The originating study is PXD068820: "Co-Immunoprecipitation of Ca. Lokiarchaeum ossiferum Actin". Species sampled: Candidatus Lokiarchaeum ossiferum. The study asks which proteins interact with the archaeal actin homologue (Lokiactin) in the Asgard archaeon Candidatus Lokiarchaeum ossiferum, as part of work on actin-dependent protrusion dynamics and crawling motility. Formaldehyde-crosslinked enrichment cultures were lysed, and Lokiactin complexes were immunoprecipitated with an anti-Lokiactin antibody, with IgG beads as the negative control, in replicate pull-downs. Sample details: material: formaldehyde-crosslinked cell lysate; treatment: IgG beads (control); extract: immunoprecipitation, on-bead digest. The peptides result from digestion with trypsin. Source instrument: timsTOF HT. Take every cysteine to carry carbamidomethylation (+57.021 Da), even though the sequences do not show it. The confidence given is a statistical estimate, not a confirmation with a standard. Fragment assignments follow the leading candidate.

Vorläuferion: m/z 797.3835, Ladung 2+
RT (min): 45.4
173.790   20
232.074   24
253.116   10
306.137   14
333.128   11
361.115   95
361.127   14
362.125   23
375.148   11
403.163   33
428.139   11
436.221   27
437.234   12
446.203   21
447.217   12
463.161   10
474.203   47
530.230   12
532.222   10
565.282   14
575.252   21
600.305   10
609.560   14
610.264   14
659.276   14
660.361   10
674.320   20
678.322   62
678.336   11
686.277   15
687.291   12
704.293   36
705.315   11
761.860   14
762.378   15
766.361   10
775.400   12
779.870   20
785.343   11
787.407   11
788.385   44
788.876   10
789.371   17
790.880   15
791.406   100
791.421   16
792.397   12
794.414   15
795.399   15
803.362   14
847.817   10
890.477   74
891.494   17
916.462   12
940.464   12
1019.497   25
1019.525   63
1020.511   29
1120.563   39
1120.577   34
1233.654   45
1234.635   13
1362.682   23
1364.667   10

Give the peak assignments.
436.221: y4 | 678.322: y6 +NQ | 791.406: y7 +I | 890.477: y8 +V | 1019.525: y9 +E | 1120.563: y10 +T | 1233.654: y11 +L | 1362.682: y12 +E | 761.860: y13++ +C | 232.074: b2 +AC | 361.115: b3 +E | 474.203: b4 +L | 575.252: b5 +T | 704.293: b6 +E | 803.362: b7 +V | 437.234: y8-NH3++ | 686.277: b6-H2O | 785.343: b7-H2O | 333.128: a3 | 788.385: parent-H2O++ | 788.876: parent-NH3++ | 403.163: internal CEL | 789.371: parent-NH3++ 13C

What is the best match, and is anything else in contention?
{"ACELTEVINQSMAK": 0.99}

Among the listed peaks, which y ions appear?
y4, y6, y7, y8, y9, y10, y11, y12 and y13.

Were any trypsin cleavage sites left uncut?
It has none.

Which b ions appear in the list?
b2, b3, b4, b5, b6 and b7.

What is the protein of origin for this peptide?
Methionine aminopeptidase 1, mitochondrial (NEF87_003172, A0ABY6HVJ2), residues 176 to 189.